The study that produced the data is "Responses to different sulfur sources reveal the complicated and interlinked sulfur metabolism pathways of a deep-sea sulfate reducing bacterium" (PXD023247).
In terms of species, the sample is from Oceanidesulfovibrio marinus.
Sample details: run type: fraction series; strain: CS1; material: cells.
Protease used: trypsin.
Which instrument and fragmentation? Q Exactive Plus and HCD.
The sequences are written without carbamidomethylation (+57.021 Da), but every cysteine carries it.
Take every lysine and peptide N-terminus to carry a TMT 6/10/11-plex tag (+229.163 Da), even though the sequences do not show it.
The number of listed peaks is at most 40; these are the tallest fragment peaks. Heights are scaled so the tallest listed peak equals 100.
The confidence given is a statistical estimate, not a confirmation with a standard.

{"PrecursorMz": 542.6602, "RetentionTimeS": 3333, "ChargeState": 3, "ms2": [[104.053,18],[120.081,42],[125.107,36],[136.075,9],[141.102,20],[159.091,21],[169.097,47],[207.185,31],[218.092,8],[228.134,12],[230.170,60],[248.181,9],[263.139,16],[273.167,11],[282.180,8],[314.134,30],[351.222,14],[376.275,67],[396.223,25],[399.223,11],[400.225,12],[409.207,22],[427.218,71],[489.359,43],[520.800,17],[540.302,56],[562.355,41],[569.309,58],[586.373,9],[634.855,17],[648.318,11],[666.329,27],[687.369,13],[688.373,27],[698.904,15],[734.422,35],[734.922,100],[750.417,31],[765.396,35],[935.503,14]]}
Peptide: GVSLPAVFDLK plus a sodium ion in place of a proton (+21.982 Da), site not determined
Certainty: 35%
Measured neutral mass: 1624.959 Da
Assignments: y1 376.275 | y2 489.359 | y7^2+ 520.800 | b4 586.373 | imm. F 120.081 | cleaved tag 230.170